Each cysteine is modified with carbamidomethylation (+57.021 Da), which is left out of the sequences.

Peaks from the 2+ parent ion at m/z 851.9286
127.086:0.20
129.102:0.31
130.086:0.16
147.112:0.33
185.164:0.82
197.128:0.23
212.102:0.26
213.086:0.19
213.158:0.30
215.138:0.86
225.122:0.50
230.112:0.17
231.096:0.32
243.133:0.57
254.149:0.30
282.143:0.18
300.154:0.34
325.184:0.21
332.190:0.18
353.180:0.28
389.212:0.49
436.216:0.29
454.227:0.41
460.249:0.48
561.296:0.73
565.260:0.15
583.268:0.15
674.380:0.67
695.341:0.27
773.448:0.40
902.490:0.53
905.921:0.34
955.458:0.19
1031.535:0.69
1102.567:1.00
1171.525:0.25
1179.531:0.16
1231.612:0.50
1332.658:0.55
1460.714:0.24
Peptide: ELGATEAEEVLTAGGGAK
P(correct): 0.99
Runners-up: none close
Modified residues: none | Formula: C71H119N19O29 | Mass error: +0.3 ppm | Share of listed intensity explained: 83% | Residues whose order the peaks leave open: E1-L2, G15-A17
Matched peaks: 147.112 -> y1, 332.190 -> y4, 389.212 -> y5, 460.249 -> y6, 561.296 -> y7, 674.380 -> y8, 773.448 -> y9, 902.490 -> y10, 1031.535 -> y11, 1102.567 -> y12, 1231.612 -> y13, 1332.658 -> y14, 1460.714 -> y16, 243.133 -> b2, 300.154 -> b3, 129.102 -> y1-18, 130.086 -> y1-17, 225.122 -> b2-18, 282.143 -> b3-18, 353.180 -> b4-18, 454.227 -> b5-18, 583.268 -> b6-18, 215.138 -> a2, 185.164 -> int(VL-28), 212.102 -> int(GAT-18), 213.086 -> int(TE-18), 213.158 -> int(VL), 230.112 -> int(GAT), 231.096 -> int(TE)

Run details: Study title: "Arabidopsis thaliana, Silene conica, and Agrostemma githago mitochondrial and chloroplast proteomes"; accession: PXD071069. Protease for the digest: trypsin. MS2 spectra: HCD, acquired on Q Exactive HF.